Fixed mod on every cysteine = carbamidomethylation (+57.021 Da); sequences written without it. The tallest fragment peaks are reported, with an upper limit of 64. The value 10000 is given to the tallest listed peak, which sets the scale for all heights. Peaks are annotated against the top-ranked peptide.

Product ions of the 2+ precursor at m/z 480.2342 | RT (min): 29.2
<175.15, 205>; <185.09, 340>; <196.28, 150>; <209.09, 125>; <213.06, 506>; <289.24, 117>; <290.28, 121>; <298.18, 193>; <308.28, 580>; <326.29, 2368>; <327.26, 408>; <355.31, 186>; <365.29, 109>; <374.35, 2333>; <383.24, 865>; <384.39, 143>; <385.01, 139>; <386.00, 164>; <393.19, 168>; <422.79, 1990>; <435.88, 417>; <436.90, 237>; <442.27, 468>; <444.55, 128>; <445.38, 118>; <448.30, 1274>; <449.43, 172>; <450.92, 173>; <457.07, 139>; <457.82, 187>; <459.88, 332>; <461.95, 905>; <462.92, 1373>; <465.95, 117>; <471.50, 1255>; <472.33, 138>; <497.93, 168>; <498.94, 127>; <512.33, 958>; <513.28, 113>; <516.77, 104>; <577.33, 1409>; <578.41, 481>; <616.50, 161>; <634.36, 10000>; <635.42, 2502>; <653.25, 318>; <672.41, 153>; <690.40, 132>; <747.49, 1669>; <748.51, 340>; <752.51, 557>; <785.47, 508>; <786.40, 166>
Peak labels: [(634.36, "y5"), (635.42, "y5 M+1"), (326.29, "b3"), (374.35, "y6++"), (422.79, "y7++"), (747.49, "y6"), (577.33, "y4"), (448.30, "y3"), (471.50, "precursor-H2O++"), (512.33, "b5"), (383.24, "b4"), (308.28, "b3-H2O"), (785.47, "b7"), (213.06, "b2"), (578.41, "y4 M+1"), (185.09, "a2"), (748.51, "y6 M+1"), (175.15, "y1"), (449.43, "y3 M+1"), (786.40, "b7 M+1"), (384.39, "b4 M+1"), (513.28, "b5 M+1")]
Possible peptides:
1. DPIGECLR - 0.99
Modifications: only the fixed ones; Calculated mass: 958.4542 Da; Error: -0.4 ppm; Bonds covered: 6 of 7; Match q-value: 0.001; Order not fixed by the main ion series: C6-L7

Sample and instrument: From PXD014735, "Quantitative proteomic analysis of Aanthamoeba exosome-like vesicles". Derived from Acanthamoeba castellanii. Sample details: strain: ATCC 30010; material: extracellular vesicles from culture supernatant; medium: PYG medium (proteose peptone yeast extract glucose); extract: exosome-like vesicle protein, trypsin digest, desalted. Digestion was done with trypsin. The instrument in this experiment was LTQ Orbitrap; ions were fragmented by CID. Low-resolution MS/MS; allow 0.5 m/z on fragment masses.